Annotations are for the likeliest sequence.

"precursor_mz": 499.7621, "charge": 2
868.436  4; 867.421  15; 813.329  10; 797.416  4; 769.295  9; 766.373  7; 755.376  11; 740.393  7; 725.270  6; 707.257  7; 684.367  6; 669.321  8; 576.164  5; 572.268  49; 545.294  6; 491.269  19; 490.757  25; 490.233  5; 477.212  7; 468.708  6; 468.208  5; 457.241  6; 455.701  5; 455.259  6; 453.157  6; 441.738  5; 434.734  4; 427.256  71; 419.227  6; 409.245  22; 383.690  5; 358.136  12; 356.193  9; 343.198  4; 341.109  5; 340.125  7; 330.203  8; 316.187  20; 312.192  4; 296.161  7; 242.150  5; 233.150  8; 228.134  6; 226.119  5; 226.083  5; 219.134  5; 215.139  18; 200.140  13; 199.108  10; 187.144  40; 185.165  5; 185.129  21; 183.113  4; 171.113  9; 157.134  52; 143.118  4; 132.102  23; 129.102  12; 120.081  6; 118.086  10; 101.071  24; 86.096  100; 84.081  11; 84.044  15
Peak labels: 86.096 (L/I immonium); 427.256 (y4); 572.268 (b5); 187.144 (a2); 490.757 (precursor-H2O^2+); 101.071 (Q immonium); 132.102 (y1); 409.245 (y4-H2O); 215.139 (b2); 867.421 (b8); 84.044 (Q-NH3 immonium); 358.136 (int. QND); 199.108 (int. PT); 171.113 (int. PT-CO); 330.203 (y3); 669.321 (b6); 233.150 (y2); 296.161 (int. PPT); 766.373 (b7); 457.241 (b4); 242.150 (int. LQ); 312.192 (y3-H2O); 343.198 (b3)
What it could be:
1. TLQNDPPTL (99%)
Calculated mass: 997.5080 Da | Error: +1.6 ppm | Share of listed intensity explained: 58% | Neutral mass: 997.510 Da | Order not fixed by the main ion series: T1-L2
Probably co-isolated: NLQVTQPTV [z=2] - 118.086 (y1); 219.134 (y2); 228.134 (b2); 316.187 (y3); 356.193 (b3); 455.259 (b4); 545.294 (y5); 684.367 (b6)

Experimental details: The sample is from Homo sapiens. Experimental condition: run type: fraction series; strain: SK-N-MC expressing HLA-A*02:01; material: cells; health: Ewing sarcoma; treatment: interferon gamma; dose: 100 IU/mL; time: 24 h; extract: HLA class I peptides (bb7.2 immunoprecipitation); fraction: 4. No enzymatic digestion preceded the measurement of these peptides. Mass spectrometer Orbitrap Fusion, fragmentation HCD.